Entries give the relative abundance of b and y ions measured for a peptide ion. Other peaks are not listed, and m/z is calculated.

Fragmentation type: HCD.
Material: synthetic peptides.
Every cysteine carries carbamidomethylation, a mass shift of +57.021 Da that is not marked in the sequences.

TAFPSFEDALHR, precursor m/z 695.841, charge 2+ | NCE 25
1218.590;0.021 "y10"
1216.563;0.005 "b11"
1079.504;0.002 "b10"
1071.522;0.348 "y9"
974.469;0.055 "y8"
966.420;0.001 "b9"
895.383;0.002 "b8"
887.437;0.035 "y7"
780.356;0.003 "b7"
740.369;0.039 "y6"
651.314;0.006 "b6"
645.317;0.012 "y11²⁺"
611.326;0.029 "y5"
609.799;0.545 "y10²⁺"
536.265;1.000 "y9²⁺"
504.245;0.006 "b5"
496.299;0.032 "y4"
487.738;0.021 "y8²⁺"
444.222;0.008 "y7²⁺"
425.262;0.011 "y3"
417.213;0.010 "b4"
320.160;0.115 "b3"
312.178;0.025 "y2"
175.119;0.024 "y1"
173.092;0.139 "b2"

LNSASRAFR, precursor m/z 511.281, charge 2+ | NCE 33
908.470;0.048 "y8"
847.442;0.246 "b8"
794.427;0.118 "y7"
700.374;0.086 "b7"
636.358;0.058 "y5"
629.337;0.095 "b6"
454.738;0.336 "y8²⁺"
397.717;0.173 "y7²⁺"
393.224;0.209 "y3"
354.201;0.070 "y6²⁺"
322.187;0.107 "y2"
318.682;0.045 "y5²⁺"
315.172;0.135 "b6²⁺"
315.166;0.135 "b3"
228.134;0.448 "b2"
175.119;1.000 "y1"

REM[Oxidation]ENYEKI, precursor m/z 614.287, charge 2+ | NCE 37
968.378;0.860 "b7"
839.335;0.530 "b6"
676.272;1.000 "b5"
562.229;0.260 "b4"
433.186;0.226 "b3"
420.171;0.131 "b6²⁺"
389.239;0.052 "y3"
338.640;0.049 "b5²⁺"
286.151;0.104 "b2"
260.197;0.750 "y2"
132.102;0.068 "y1"

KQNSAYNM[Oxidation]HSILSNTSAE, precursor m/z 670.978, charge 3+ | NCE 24
932.436;0.505 "b17²⁺"
896.918;0.560 "b16²⁺"
853.402;0.408 "b15²⁺"
802.878;0.341 "b14²⁺"
745.856;0.243 "b13²⁺"
702.340;0.366 "b12²⁺"
645.798;0.223 "b11²⁺"
608.252;0.060 "y6"
603.277;0.495 "y11²⁺"
589.256;0.055 "b10²⁺"
407.177;0.044 "y4"
306.130;0.269 "y3"
219.098;0.754 "y2"
148.060;1.000 "y1"